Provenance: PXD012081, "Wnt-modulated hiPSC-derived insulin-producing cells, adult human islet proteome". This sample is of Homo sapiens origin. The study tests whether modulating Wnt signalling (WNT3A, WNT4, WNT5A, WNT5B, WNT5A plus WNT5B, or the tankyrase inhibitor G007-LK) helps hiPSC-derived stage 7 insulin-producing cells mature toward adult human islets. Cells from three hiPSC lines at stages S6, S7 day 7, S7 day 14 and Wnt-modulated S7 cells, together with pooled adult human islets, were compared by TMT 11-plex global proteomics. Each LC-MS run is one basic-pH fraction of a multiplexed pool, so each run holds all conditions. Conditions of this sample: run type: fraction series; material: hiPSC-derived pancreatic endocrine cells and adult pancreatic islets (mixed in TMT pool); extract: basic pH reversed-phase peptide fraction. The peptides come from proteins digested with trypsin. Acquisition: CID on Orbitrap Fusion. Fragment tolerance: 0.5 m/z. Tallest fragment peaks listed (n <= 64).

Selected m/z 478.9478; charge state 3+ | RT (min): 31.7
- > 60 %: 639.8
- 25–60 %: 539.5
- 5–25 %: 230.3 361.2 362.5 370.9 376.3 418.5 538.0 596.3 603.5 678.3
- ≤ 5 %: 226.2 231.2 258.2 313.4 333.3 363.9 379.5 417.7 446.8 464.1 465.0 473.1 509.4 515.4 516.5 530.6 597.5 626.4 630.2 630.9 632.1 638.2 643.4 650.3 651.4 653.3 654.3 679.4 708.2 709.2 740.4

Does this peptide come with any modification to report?
Yes: a TMT 6/10/11-plex tag on the N-terminus and a TMT 6/10/11-plex tag on K8.

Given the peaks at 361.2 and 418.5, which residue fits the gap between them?
The difference is 57.3, which corresponds to glycine (G), residue mass 57.0.

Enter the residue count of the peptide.
It contains 8 residues.

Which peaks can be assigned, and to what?
y1 +K[TMT6plex]	376.3
y6^2+	509.4
y7^2+ +G	538.0
b1 +[TMT6plex]-M	361.2
b2 +G	418.5
b4 +PY	678.3
b7^2+ +PQR	530.6
y3-17	643.4
parent-18^3+	473.1
b4 iso1	679.4

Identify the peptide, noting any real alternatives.
[TMT6plex]-MGPYPQRK[TMT6plex], confident, 99%

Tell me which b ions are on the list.
b1, b2, b4 and b7.

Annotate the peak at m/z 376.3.
m/z 376.3 = y1; the last residue (K), charge 1+.